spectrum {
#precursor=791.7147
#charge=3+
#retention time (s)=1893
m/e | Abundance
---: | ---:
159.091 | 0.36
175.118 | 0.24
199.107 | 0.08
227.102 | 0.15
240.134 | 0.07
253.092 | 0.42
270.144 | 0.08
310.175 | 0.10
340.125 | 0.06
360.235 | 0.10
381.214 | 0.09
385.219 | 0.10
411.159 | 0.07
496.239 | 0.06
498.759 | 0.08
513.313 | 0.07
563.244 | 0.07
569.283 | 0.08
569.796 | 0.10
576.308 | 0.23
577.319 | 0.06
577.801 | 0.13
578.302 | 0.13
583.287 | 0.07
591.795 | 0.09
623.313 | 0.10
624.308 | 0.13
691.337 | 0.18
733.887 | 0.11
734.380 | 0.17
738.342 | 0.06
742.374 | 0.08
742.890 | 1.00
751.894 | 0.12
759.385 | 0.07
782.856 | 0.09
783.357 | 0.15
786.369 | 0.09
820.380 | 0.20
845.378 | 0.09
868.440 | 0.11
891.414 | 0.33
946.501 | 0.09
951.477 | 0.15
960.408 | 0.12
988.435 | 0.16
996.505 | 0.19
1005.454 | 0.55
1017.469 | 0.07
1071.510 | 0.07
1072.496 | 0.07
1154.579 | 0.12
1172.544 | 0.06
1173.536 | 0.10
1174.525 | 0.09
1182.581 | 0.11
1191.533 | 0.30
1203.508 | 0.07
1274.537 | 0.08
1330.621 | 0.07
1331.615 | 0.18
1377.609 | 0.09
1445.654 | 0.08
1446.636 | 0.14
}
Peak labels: immonium W = 159.091, y1 = 175.118, int(PE-CO) = 199.107, int(PE) = 227.102, y3 = 360.235, b3 = 385.219, b8^2 = 498.759, b4 = 513.313, y5 = 576.308, b9-NH3^2 = 583.287, b9^2 = 591.795, y6 = 691.337, y7 = 820.380, b7 = 868.440, y8 = 891.414, y9-NH3 = 988.435, b8 = 996.505, y9 = 1005.454, y10-H2O = 1173.536, y10-NH3 = 1174.525, b9 = 1182.581, y10 = 1191.533, y11 = 1377.609
Ranked matches: {"IRDKPEEQWWNAEDSEGKR": "high, 99%"}
Modified residues: none; Elemental formula: C102H153N31O35; Precursor mass error: +3.3 ppm; Cleavages seen: 12 of 18; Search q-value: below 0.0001; Taxon: Mus musculus

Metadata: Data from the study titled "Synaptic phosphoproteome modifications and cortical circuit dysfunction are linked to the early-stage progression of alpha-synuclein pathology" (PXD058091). The material is from Mus musculus. The sample: strain: C57; material: sensorimotor cortex homogenate; treatment: alpha-synuclein preformed fibrils; time: 3 months post-injection; extract: phosphopeptide enrichment (PolyMAC). Digest: trypsin. Fragmentation by HCD; spectra measured on Orbitrap Fusion Lumos.